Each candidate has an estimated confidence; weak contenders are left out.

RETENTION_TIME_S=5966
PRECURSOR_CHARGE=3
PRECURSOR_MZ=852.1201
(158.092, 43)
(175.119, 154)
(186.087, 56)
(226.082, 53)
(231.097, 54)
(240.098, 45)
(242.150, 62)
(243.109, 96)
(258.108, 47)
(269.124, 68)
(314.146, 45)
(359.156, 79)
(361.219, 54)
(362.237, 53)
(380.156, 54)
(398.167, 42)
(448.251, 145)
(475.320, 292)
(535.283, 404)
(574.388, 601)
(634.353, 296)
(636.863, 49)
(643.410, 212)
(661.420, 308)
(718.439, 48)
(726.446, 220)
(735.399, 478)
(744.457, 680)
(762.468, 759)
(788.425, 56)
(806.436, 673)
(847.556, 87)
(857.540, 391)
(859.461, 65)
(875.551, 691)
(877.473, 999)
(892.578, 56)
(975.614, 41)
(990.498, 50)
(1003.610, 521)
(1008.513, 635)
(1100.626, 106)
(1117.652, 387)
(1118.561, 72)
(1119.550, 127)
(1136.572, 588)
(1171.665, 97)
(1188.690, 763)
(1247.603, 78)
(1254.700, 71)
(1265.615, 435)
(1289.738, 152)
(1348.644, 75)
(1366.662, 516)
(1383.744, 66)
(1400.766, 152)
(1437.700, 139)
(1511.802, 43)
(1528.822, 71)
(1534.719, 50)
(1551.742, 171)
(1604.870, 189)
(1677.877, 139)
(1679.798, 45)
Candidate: (tmtpro)-GLVSTLQNATEQMAATVSSSVR 0.99
Mods: a TMTpro tag on the N-terminus | Elemental formula: C100[13C]7H185N29[15N]2O38S | Calculated monoisotopic mass: 2553.3393 Da | Cleavages seen: 20 of 21 | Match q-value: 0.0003 | Source protein: Enhancer of mRNA-decapping protein 4 (Edc4, Q3ZAV8) | Position in protein: 1182-1203 | Species: Rattus norvegicus | Residues the ladder does not order: S20-V21
Fragment matches: {"175.119": "y1", "361.219": "y3", "448.251": "y4", "535.283": "y5", "634.353": "y6", "735.399": "y7", "806.436": "y8", "877.473": "y9", "1008.513": "y10", "1136.572": "y11", "1265.615": "y12", "1366.662": "y13", "1437.700": "y14", "1551.742": "y15", "1679.798": "y16", "362.237": "b1", "475.320": "b2", "574.388": "b3", "661.420": "b4", "762.468": "b5", "875.551": "b6", "1003.610": "b7", "1117.652": "b8", "1188.690": "b9", "1289.738": "b10", "1677.877": "b13", "158.092": "y1-NH3", "788.425": "y8-H2O", "859.461": "y9-H2O", "990.498": "y10-H2O", "1118.561": "y11-H2O", "1119.550": "y11-NH3", "1247.603": "y12-H2O", "1348.644": "y13-H2O", "1534.719": "y15-NH3", "643.410": "b4-H2O", "744.457": "b5-H2O", "857.540": "b6-H2O", "1100.626": "b8-NH3", "1171.665": "b9-NH3", "1400.766": "b11-H2O", "1528.822": "b12-H2O", "847.556": "a6", "975.614": "a7", "186.087": "int. NA", "231.097": "int. TE", "240.098": "int. EQ-H2O", "242.150": "int. LQ", "243.109": "int. QN", "258.108": "int. EQ", "314.146": "int. QNA", "359.156": "int. TEQ"}

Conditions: The biological material was derived from Rattus norvegicus. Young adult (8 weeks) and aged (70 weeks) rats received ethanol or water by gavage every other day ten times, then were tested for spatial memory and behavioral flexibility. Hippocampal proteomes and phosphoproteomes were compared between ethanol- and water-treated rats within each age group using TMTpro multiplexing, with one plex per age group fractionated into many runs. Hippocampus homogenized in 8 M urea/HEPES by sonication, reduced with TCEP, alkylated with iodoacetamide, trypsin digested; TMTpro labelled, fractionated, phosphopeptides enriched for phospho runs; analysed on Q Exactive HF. The sample: material: hippocampus; time: young adult (8 weeks old at start); tmt mix: ethanol gavage and water gavage rats; fraction: 19. The peptides result from digestion with trypsin. The peptides were measured on Q Exactive HF.